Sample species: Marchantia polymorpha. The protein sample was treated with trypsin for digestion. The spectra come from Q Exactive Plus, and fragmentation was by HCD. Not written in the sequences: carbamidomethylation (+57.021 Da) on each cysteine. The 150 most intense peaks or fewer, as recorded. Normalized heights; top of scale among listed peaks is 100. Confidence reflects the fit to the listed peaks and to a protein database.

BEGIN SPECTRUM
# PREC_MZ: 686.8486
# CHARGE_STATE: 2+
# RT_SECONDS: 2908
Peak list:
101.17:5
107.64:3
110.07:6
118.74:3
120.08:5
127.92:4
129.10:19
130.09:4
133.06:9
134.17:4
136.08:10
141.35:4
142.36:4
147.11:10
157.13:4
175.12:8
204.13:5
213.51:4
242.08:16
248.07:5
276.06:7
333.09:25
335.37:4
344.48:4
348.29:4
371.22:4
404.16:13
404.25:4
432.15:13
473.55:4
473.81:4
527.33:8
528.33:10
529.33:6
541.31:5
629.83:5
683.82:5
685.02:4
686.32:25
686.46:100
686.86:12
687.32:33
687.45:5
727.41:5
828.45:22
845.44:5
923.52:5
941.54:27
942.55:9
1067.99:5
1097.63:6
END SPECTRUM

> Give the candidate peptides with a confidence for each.
DCGVLTSVHTVGK
Confidence in the match: confident, 99%

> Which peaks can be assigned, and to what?
| m/z | ion |
|---|---|
| 110.07 | imm. H |
| 129.10 | y1-H2O |
| 130.09 | y1-NH3 |
| 147.11 | y1 |
| 204.13 | y2 |
| 248.07 | a2 |
| 276.06 | b2 |
| 333.09 | b3 |
| 404.16 | a4 |
| 404.25 | y4 |
| 432.15 | b4 |
| 541.31 | y5 |
| 727.41 | y7 |
| 828.45 | y8 |
| 923.52 | y9-H2O |
| 941.54 | y9 |
| 942.55 | y9 iso1 |
| 1097.63 | y11 |